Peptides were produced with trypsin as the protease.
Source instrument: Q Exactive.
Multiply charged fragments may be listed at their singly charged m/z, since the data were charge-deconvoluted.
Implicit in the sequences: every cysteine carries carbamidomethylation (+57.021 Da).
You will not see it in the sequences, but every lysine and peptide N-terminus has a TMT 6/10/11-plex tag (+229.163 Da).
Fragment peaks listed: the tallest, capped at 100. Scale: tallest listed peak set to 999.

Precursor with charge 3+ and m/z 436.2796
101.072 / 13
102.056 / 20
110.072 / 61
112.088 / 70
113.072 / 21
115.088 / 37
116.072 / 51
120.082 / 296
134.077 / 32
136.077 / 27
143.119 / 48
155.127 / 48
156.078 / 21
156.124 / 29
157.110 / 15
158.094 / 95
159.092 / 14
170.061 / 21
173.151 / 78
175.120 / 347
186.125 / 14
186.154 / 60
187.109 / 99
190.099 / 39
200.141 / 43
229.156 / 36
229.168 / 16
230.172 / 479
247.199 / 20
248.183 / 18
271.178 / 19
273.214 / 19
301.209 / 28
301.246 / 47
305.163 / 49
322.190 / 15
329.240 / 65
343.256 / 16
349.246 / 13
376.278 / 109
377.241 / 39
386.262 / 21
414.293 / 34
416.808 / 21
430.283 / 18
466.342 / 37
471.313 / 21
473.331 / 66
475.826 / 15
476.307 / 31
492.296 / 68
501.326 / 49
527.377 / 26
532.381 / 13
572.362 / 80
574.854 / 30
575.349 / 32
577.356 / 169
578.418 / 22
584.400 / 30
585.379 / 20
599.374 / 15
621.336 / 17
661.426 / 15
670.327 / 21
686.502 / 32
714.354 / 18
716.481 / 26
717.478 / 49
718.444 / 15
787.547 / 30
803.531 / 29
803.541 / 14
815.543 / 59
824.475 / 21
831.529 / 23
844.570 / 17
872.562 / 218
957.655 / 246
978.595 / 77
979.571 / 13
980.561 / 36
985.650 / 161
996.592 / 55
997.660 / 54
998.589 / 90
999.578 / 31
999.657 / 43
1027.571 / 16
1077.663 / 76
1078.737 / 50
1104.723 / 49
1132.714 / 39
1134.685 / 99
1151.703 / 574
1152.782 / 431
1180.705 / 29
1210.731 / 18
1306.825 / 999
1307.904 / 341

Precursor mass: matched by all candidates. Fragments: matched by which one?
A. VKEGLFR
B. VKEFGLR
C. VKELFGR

Answer: A
Matched b and y ions stand at 11 for A, 8 for B and 8 for C.

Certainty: confident, 99%
Matched peaks: 102.06 (imm. E) | 112.09 (imm. R-NH3) | 120.08 (imm. F) | 157.11 (y1-H2O) | 158.09 (y1-NH3) | 175.12 (y1) | 230.17 (whole tag) | 301.25 (a1) | 305.16 (y2-NH3) | 322.19 (y2) | 329.24 (b1) | 430.28 (p-H2O+++) | 492.30 (y4) | 621.34 (y5) | 686.50 (b2) | 787.55 (a3) | 815.54 (b3) | 844.57 (a4) | 872.56 (b4) | 957.66 (a5) | 978.60 (y6) | 985.65 (b5) | 1104.72 (a6) | 1132.71 (b6) | 1306.83 (p)